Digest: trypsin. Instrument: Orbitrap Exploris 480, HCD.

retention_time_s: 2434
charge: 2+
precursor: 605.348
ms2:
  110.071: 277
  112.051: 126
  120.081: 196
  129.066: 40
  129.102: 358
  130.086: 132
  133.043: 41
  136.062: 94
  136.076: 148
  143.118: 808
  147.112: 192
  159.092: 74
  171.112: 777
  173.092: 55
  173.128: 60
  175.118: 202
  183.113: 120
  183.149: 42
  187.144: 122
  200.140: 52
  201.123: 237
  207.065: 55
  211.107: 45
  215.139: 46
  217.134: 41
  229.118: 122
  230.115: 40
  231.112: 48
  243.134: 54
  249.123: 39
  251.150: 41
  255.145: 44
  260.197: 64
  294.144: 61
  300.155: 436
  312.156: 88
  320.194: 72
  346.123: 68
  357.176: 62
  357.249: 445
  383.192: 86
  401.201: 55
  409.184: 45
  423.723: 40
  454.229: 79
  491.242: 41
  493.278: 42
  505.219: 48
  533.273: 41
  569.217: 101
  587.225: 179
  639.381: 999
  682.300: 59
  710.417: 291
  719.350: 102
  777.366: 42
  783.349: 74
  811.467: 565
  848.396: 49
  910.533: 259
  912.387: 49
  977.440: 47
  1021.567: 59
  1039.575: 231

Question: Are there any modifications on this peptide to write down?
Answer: Modifications to report: none.

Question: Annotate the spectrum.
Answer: 129.07 int GA; 129.10 y1-H2O; 130.09 y1-NH3; 143.12 a2; 147.11 y1; 171.11 b2; 173.09 int TA; 173.13 int VT-CO; 183.11 int VT-H2O; 201.12 int VT; 211.11 int VE-H2O; 229.12 int VE; 260.20 y2; 300.16 b3; 320.19 y7++; 357.25 y3; 401.20 int EVTA; 493.28 int PGGAPL; 639.38 y7; 710.42 y8; 811.47 y9; 910.53 y10; 1021.57 y11-H2O; 1039.58 y11

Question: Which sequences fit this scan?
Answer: AVEVTAPGGAPLK, probability 0.99